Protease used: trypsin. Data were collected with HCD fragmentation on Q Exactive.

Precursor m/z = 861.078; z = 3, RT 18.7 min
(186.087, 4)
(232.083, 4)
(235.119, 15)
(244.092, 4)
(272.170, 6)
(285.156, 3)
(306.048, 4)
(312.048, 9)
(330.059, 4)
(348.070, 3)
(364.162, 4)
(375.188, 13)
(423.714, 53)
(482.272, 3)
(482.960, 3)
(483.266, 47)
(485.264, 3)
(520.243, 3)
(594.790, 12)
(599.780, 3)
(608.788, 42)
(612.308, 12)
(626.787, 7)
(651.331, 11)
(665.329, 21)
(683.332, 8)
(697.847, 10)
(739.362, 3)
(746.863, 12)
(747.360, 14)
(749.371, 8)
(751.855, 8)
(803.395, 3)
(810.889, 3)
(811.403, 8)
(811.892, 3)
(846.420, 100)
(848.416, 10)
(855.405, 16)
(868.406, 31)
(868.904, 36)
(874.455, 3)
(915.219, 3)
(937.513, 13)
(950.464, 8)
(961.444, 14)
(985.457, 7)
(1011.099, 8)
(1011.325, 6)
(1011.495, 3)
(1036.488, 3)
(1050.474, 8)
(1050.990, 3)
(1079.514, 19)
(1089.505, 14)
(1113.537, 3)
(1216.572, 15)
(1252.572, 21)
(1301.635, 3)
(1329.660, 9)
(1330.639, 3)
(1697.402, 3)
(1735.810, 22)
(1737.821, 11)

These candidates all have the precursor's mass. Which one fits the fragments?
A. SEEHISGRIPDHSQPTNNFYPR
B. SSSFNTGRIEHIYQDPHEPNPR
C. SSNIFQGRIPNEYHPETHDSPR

Chosen: B (SSSFNTGRIEHIYQDPHEPNPR). The matched b and y ions number 1 for A, 24 for B and 1 for C.

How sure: secure
Peaks accounted for:
272.170: y2 +PR
483.266: y4 +PN
612.308: y5 +E
749.371: y6 +H
375.188: y6++
846.420: y7 +P
423.714: y7++
961.444: y8 +D
1089.505: y9 +Q
1252.572: y10 +Y
626.787: y10++
683.332: y11++ +I
751.855: y12++ +H
950.464: b9
1079.514: b10 +E
1216.572: b11 +H
608.788: b11++
1329.660: b12 +I
665.329: b12++
746.863: b13++ +Y
810.889: b14++ +Q
1735.810: b15 +D
868.406: b15++
985.457: b17++ +PH
244.092: b3-H2O
599.780: b11-H2O++
855.405: precursor-NH3+++
235.119: internal PH
364.162: internal PHE
520.243: internal IYQD
747.360: b13++ M+1
868.904: b15++ M+1